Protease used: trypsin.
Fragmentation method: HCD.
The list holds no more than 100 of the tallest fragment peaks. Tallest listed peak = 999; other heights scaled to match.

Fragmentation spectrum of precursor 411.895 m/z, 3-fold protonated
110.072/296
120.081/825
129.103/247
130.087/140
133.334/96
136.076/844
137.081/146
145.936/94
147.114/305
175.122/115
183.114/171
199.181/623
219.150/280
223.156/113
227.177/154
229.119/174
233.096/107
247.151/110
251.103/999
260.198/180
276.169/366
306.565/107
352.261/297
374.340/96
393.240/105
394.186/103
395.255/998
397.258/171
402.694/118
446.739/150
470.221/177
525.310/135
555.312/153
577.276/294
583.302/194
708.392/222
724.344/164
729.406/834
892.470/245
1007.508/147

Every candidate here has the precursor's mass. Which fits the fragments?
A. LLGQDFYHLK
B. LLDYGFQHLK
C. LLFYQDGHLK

Answer: B

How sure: confident
Fragment ions: 136.08 = imm Y, 729.41 = y6, 120.08 = imm F, 199.18 = a2, 147.11 = y1, 110.07 = imm H, 129.10 = y1-18, 892.47 = y7, 260.20 = y2, 229.12 = int. LD, 397.26 = y3, 227.18 = b2, 446.74 = y7^2+, 1007.51 = y8, 137.08 = imm Y iso1, 130.09 = y1-17, 525.31 = y4